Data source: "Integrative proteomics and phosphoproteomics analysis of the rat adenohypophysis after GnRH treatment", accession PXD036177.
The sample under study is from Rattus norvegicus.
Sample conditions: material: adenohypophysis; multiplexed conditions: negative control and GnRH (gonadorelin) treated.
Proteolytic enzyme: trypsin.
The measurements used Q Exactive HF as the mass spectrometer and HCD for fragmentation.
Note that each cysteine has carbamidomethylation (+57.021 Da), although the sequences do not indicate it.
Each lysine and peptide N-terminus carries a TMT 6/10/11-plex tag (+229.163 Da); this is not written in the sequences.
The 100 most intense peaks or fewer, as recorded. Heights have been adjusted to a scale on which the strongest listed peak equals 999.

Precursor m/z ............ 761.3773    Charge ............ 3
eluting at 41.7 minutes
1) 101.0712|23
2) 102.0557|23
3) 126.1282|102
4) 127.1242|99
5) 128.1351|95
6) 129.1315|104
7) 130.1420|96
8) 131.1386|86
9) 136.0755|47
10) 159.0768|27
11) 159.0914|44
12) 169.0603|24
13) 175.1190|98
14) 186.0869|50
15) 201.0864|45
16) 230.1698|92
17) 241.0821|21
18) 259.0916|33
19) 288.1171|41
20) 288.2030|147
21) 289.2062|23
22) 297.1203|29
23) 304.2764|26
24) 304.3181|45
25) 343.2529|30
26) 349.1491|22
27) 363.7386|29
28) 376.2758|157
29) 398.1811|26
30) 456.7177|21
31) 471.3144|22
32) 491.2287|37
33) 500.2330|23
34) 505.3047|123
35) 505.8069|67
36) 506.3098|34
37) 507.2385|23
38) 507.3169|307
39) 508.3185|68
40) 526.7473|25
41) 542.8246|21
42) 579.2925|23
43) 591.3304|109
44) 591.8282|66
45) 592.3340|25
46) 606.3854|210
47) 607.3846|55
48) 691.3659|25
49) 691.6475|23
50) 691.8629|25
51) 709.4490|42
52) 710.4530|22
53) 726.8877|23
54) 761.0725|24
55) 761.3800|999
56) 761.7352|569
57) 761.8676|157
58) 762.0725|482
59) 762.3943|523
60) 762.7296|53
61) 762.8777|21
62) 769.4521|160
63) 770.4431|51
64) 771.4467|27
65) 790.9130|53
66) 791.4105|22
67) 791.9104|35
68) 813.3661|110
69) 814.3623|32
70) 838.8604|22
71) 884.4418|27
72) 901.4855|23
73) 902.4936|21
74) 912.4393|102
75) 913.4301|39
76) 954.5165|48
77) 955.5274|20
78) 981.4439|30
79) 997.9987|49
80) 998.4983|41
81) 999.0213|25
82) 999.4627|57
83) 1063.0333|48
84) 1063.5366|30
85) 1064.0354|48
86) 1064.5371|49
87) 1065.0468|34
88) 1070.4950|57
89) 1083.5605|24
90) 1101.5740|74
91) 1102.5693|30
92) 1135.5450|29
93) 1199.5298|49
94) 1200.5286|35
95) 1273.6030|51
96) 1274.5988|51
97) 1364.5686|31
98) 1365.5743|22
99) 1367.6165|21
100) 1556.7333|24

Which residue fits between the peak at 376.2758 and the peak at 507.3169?
A residue mass of 131.0405, that of methionine (M), matches the observed gap of 131.0411.

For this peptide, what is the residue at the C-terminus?
Lysine, i.e. K.

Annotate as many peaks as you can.
376.2758 [y1 +K], 507.3169 [y2 +M], 606.3854 [y3 +V], 769.4521 [y4 +Y], 954.5165 [y6 +GQ], 1083.5605 [y7 +E], 579.2925 [b3 +DFS], 813.3661 [b5 +SM(+15.99)], 912.4393 [b6 +V], 999.4627 [b7 +S], 1070.4950 [b8 +A], 1199.5298 [b9 +E], 981.4439 [b7-H2O], 1135.5450 [b9-CH4SO], 1367.6165 [b11-H2O], 884.4418 [a6], 288.1171 [internal SAE], 349.1491 [internal GQY], 101.0712 [immonium Q], 102.0557 [immonium E], 136.0755 [immonium Y], 230.1698 [cleaved tag], 126.1282 [tag reporter], 127.1242 [tag reporter], 128.1351 [tag reporter], 129.1315 [tag reporter], 130.1420 [tag reporter], 131.1386 [tag reporter], 508.3185 [y2 M+1], 607.3846 [y3 M+1], 814.3623 [b5 M+1], 955.5274 [y6 M+1], 1200.5286 [b9 M+1]

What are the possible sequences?
DFSSM(+15.99)VSAEEGQYVMK [very strong, 99%]